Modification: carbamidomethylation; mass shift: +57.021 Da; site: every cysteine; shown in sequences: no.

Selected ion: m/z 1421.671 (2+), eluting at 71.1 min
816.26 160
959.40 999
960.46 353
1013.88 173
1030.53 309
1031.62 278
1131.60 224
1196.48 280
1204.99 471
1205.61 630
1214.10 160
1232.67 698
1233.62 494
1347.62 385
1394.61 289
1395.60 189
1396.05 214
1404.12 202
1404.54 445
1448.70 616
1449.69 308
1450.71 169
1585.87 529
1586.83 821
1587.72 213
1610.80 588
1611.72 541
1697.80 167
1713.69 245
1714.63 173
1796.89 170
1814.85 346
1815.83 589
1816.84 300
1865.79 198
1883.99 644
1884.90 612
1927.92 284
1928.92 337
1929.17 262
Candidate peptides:
1) AMVDQGVDVLTQHTDTTAPMQVAEER (probable, 90%)
Modifications: none; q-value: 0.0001; Neutral mass: 2841.327 Da
Explained peaks:
  816.26 b8+
  959.40 y8+
  960.46 y8+ iso1
  1030.53 y9+
  1131.60 y10+
  1205.61 b23++
  1232.67 y11+
  1233.62 y11+ iso1
  1347.62 y12+
  1394.61 b13+
  1395.60 b13+ iso1
  1448.70 y13+
  1449.69 y13+ iso1
  1585.87 y14+
  1610.80 b15+
  1611.72 b15+ iso1
  1713.69 y15+
  1714.63 y15+ iso1
  1796.89 y16-H2O+
  1814.85 y16+
  1865.79 b18-H2O+
  1883.99 b18+
  1884.90 b18+ iso1
  1927.92 y17+
  1928.92 y17+ iso1

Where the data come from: Taxon: Rhizobium cf. leguminosarum. The sample: material: whole cell lysate; treatment: sulfoquinovose. enzyme=trypsin. MS/MS on LTQ Orbitrap Elite, fragmentation by CID. Expect fragment mass errors of up to 0.5 m/z.